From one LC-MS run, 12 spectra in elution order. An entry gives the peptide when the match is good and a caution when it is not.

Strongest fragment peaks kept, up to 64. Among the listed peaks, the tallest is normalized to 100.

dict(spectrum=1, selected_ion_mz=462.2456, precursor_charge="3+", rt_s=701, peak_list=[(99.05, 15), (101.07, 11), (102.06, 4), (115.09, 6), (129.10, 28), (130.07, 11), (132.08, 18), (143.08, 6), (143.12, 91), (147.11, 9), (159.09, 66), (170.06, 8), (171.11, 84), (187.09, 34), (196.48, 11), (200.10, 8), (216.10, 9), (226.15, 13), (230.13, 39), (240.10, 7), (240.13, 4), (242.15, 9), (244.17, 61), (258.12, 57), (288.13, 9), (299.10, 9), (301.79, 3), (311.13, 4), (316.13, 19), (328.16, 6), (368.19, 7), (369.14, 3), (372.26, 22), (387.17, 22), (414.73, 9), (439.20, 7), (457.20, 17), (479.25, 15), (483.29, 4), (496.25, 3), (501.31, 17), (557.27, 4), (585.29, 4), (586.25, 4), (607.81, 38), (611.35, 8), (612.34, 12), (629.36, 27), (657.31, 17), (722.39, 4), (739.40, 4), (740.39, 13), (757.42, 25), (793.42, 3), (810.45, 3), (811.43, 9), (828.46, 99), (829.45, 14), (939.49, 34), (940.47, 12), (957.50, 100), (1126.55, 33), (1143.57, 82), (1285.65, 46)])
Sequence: unknown

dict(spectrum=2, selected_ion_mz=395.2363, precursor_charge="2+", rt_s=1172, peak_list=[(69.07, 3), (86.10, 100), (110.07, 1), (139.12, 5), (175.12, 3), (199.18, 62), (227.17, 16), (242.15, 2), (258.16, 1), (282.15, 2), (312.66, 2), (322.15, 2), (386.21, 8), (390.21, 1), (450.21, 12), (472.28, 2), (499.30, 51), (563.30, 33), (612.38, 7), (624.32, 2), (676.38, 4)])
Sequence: LIALGM[+15.9949]R, 0.60
Fragment annotation: L/I immonium (86.10) | y1+ (175.12) | a2+ (199.18) | b2+ (227.17) | internal-ALG (242.15) | y2-CH4SO+ (258.16) | y5++ (282.15) | y2+ (322.15) | y5-CH4SO+ (499.30) | y5+ (563.30) | y6-CH4SO+ (612.38) | y6+ (676.38)

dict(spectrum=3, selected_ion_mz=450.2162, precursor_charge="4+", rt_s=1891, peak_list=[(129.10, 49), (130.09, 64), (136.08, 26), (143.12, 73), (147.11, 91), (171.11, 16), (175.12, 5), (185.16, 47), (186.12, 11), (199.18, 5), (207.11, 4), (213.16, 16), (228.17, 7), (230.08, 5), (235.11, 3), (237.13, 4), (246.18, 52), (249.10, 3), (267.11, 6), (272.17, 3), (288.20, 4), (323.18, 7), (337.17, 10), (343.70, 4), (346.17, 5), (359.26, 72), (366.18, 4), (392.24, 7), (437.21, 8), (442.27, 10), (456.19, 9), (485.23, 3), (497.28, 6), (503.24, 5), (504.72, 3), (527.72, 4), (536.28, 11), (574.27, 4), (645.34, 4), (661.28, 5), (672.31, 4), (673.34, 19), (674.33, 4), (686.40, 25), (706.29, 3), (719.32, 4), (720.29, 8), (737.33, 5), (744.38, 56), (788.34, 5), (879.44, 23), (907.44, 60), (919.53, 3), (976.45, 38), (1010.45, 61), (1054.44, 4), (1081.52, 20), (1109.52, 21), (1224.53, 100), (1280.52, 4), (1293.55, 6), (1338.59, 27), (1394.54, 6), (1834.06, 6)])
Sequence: no confident match

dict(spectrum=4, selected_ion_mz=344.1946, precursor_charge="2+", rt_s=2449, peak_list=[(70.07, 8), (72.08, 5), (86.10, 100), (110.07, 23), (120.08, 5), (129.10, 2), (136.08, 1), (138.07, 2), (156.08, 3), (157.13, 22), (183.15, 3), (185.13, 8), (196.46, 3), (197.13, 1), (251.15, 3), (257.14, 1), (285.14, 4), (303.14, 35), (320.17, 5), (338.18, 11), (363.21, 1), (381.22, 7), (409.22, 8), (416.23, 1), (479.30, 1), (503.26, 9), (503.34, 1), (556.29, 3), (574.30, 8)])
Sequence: LASSPGR, 0.40
Fragment annotation: P immonium (70.07) | L/I immonium (86.10) | a2+ (157.13) | b2+ (185.13) | y4+ (416.23) | y5+ (503.26) | y6-H2O+ (556.29) | y6+ (574.30)

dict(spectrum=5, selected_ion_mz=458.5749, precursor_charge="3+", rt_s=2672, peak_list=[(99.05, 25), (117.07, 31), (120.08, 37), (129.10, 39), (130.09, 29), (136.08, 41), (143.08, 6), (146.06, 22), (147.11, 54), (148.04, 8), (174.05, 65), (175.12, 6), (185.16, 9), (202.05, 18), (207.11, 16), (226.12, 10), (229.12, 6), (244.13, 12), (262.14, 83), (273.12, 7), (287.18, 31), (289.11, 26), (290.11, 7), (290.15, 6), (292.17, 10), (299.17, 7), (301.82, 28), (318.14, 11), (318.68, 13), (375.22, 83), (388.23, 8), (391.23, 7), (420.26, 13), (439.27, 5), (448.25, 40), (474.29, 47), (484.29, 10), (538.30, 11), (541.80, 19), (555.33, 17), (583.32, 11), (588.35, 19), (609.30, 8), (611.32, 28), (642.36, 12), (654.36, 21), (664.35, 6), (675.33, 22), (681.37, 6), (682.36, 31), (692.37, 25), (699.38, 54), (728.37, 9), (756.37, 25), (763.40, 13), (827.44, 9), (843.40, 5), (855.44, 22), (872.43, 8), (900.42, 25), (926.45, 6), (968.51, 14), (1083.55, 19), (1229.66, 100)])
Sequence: none found

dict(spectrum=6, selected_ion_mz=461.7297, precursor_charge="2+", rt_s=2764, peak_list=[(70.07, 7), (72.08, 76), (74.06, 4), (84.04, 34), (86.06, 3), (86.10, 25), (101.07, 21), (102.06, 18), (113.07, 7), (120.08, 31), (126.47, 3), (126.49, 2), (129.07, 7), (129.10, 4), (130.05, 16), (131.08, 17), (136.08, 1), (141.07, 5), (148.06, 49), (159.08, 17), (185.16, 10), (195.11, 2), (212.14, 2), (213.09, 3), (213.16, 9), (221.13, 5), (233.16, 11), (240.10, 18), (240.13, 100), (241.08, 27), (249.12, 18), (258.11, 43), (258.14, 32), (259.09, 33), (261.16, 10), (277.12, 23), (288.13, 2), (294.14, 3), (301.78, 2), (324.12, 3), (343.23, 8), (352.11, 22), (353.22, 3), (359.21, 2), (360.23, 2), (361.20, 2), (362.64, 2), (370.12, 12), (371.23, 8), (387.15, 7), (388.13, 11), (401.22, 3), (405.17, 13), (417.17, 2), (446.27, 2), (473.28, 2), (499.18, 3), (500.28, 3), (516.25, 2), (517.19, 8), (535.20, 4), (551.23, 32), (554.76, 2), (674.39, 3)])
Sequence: no reliable match

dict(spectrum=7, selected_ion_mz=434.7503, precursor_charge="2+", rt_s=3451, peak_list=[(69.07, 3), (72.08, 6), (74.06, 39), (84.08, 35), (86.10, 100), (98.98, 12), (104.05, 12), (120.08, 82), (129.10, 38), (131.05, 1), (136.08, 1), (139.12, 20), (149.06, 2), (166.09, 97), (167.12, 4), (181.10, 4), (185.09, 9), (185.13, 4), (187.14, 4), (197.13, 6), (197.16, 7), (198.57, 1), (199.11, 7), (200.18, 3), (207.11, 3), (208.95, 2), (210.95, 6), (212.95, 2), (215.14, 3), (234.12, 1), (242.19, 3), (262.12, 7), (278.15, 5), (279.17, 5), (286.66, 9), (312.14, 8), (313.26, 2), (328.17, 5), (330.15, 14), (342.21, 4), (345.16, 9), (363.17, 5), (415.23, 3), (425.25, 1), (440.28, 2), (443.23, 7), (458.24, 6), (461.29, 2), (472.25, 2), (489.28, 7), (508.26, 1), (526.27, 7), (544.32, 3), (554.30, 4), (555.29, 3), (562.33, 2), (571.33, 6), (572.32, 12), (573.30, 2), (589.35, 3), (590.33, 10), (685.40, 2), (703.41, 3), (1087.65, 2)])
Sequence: unassigned

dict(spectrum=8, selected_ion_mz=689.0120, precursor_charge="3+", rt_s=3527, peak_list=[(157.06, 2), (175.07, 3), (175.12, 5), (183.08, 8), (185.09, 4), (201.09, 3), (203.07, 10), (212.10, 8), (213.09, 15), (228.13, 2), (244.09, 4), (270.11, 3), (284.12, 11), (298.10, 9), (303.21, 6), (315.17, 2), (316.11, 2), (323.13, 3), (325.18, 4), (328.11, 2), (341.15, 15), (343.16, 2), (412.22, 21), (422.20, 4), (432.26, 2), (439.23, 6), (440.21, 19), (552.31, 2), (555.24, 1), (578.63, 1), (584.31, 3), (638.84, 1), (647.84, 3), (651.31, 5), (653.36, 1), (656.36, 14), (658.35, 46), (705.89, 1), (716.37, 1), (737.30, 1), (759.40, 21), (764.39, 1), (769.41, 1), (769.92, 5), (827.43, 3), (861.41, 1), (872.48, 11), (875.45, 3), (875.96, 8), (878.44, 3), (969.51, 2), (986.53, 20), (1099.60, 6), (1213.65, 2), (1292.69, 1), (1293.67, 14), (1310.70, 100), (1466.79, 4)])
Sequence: unknown

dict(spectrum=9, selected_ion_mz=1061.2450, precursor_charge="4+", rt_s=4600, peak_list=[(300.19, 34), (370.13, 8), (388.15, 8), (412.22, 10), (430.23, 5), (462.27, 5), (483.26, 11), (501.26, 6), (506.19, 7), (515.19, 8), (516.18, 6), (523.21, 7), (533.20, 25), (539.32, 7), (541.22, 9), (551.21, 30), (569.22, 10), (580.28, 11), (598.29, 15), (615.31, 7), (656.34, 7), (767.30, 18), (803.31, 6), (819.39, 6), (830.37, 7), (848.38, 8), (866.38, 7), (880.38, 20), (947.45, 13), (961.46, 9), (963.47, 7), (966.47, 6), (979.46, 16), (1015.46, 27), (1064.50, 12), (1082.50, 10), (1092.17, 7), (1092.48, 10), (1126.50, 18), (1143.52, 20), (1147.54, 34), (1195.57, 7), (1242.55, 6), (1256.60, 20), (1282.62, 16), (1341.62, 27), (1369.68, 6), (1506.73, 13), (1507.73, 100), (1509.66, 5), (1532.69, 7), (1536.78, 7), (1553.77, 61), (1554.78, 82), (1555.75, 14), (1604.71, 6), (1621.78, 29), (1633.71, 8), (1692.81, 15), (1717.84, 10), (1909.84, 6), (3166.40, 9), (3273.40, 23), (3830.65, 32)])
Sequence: unidentified

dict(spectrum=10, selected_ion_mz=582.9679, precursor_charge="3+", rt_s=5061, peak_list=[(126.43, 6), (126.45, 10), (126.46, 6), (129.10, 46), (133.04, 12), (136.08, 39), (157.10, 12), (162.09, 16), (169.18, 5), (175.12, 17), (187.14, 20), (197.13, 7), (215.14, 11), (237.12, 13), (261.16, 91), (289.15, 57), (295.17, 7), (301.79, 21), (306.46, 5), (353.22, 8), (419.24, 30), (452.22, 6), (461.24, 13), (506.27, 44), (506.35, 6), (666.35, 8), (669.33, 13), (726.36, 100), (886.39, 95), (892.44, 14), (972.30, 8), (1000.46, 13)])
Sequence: none found

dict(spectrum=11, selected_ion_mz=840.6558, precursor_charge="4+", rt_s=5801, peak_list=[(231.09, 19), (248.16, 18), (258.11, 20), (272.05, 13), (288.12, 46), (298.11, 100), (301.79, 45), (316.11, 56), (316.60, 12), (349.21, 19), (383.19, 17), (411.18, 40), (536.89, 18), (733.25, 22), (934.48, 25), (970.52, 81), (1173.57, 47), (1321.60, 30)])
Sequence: none found

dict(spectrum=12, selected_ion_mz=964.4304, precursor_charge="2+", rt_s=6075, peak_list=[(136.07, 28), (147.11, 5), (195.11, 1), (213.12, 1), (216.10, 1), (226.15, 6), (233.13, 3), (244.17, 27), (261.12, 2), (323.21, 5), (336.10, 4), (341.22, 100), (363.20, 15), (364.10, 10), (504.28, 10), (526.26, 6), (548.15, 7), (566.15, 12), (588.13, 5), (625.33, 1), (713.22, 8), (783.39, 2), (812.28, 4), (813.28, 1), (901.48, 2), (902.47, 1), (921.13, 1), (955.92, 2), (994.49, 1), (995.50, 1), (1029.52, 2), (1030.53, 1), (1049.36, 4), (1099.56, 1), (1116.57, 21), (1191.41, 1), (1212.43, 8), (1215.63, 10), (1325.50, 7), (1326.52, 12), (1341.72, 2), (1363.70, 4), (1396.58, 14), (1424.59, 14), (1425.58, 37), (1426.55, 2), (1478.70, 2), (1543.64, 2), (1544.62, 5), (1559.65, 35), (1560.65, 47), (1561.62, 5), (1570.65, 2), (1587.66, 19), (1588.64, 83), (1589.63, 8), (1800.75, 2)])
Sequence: unknown

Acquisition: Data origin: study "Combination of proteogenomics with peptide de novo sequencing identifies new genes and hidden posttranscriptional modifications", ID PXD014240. The sample is from Sordaria macrospora. Proteogenomics study refining the genome annotation of the model fungus Sordaria macrospora by combining database searches, six-frame translation and de novo peptide sequencing. Wild-type mycelium was grown in different media (BMM, CM, SWG) and for different times (2 to 7 days) to cover developmental and physiological states, including detection of A-to-I RNA editing events. The sample: strain: R19027 (wild type); genotype: wild type; genome: PRJNA391581; material: mycelium; time: 7 days; medium: BMM liquid medium; method: trypsin digestion, pH 8. Cleaved with trypsin.